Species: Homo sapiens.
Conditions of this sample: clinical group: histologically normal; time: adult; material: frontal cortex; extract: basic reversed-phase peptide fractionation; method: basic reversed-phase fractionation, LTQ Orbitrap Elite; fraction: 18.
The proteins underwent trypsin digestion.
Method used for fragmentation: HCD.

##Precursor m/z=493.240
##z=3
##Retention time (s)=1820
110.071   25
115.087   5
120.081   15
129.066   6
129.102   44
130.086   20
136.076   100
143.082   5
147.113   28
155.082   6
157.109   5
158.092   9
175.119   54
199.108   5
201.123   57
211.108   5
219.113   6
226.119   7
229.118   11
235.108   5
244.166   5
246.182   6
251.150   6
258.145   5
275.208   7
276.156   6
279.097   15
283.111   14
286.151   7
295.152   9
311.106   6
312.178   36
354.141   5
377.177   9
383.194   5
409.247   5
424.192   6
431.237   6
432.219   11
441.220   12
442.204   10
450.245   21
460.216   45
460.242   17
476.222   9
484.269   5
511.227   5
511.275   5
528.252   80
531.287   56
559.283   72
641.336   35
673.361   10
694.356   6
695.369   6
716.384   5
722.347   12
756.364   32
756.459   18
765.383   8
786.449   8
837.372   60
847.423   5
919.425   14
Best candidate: RESSVYDISEHR (99%)
PTMs: none
Molecular formula: C61H96N20O23
Theoretical neutral mass: 1476.6957 Da
Explained intensity: 69%
Protein: Glutamate receptor ionotropic, NMDA 2B (GRIN2B, Q13224)
Location: 927-938
Species: Homo sapiens
Neutral mass: 1476.698 Da
Peak annotations: 110.071 is immonium H, 136.076 is immonium Y, 157.109 is y1-H2O, 158.092 is y1-NH3, 175.119 is y1, 201.123 is int. IS, 229.118 is int. DI, 279.097 is int. YD, 286.151 is b2, 295.152 is y2-NH3, 312.178 is y2, 354.141 is int. SEH, 424.192 is y3-NH3, 432.219 is a4, 441.220 is y3, 442.204 is b4-H2O, 460.216 is b4, 511.227 is y4-NH3, 528.252 is y4, 531.287 is a5, 559.283 is b5, 641.336 is y5, 694.356 is a6, 722.347 is b6, 756.364 is y6, 837.372 is b7, 919.425 is y7